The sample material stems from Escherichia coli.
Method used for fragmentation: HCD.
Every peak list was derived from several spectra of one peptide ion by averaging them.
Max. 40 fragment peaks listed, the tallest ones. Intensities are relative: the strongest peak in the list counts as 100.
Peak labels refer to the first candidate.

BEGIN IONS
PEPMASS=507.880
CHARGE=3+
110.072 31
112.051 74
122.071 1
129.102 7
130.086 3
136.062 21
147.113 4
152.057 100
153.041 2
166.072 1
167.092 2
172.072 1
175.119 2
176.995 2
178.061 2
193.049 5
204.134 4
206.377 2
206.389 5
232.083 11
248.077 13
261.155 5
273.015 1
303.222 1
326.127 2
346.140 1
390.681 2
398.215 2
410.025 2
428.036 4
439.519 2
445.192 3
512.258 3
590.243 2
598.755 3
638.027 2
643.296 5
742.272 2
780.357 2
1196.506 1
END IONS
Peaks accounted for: 147.11 = y1; 204.13 = y2; 261.16 = y3; 398.22 = y4; 512.26 = y5; 643.30 = y6; 780.36 = y7; 390.68 = y7(2+); 1196.51 = y11; 598.76 = y11(2+); 445.19 = y12(3+); 326.13 = b3; 742.27 = b7; 129.10 = y1-18; 130.09 = y1-17; 590.24 = y11-17(2+); 110.07 = H immonium
Proposed sequence: MGHGNMNHMNHGGK [99%]
Elemental formula: C59H92N24O18S3
Theoretical neutral mass: 1520.6184 Da
Matched intensity: 23%
Bonds covered: 9 of 13
Protein's organism: Escherichia coli